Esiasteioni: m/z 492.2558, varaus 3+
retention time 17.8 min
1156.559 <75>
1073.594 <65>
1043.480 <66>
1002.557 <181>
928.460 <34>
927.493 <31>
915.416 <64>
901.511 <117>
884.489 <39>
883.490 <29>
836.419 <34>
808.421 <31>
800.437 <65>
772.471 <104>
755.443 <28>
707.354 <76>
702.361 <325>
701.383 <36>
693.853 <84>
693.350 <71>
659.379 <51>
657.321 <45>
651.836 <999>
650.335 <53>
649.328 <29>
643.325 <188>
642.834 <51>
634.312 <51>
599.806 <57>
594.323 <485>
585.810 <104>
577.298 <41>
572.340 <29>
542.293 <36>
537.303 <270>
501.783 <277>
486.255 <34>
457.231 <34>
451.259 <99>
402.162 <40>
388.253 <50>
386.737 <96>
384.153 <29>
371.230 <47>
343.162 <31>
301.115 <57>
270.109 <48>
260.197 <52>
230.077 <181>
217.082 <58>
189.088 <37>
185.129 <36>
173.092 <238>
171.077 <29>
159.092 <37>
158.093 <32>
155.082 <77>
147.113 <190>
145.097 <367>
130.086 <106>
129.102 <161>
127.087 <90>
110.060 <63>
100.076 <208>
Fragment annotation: 129.10 [y1-H2O] | 130.09 [y1-NH3] | 145.10 [a2] | 147.11 [y1] | 155.08 [b2-H2O] | 173.09 [b2] | 189.09 [TD-CO internal] | 217.08 [TD internal] | 230.08 [DN internal] | 260.20 [y2] | 270.11 [b3-H2O] | 301.12 [DNA internal] | 371.23 [y3-NH3] | 384.15 [b4-H2O] | 386.74 [y6++] | 388.25 [y3] | 402.16 [b4] | 451.26 [y7++] | 486.26 [prec-H2O+++] | 501.78 [y8++] | 537.30 [y9++] | 585.81 [y10-NH3++] | 594.32 [y10++] | 642.83 [y11-H2O++] | 643.33 [y11-NH3++] | 651.84 [y11++] | 659.38 [y5] | 693.35 [y12-H2O++] | 693.85 [y12-NH3++] | 702.36 [y12++] | 755.44 [y6-NH3] | 772.47 [y6] | 884.49 [y7-NH3] | 901.51 [y7] | 1002.56 [y8] | 1073.59 [y9]
Candidate: ATDNATELRDQLK (99%)
PTMs: none
Chemical formula: C60H103N19O24
Calculated monoisotopic mass: 1473.7423 Da
Precursor mass error: +2.2 ppm
Source protein: ATP synthase gamma chain (atpG, F0RHV6)
Residues: 259-271
Protein's organism: Cellulophaga lytica
Measured neutral mass: 1473.746 Da

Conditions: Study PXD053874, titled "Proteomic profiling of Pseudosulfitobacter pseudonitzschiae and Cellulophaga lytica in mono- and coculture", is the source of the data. Species in the dataset: Cellulophaga lytica and Pseudosulfitobacter pseudonitzschiae. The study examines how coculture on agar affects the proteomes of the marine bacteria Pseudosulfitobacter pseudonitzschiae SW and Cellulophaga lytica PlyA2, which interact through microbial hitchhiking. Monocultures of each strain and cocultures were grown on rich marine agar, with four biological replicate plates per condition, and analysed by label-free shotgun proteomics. Experimental condition: material: cells from agar colonies; medium: RMAR agar (1.2% agar). Proteolysis: trypsin. The measurements used Orbitrap Exploris 480 as the mass spectrometer and HCD for fragmentation.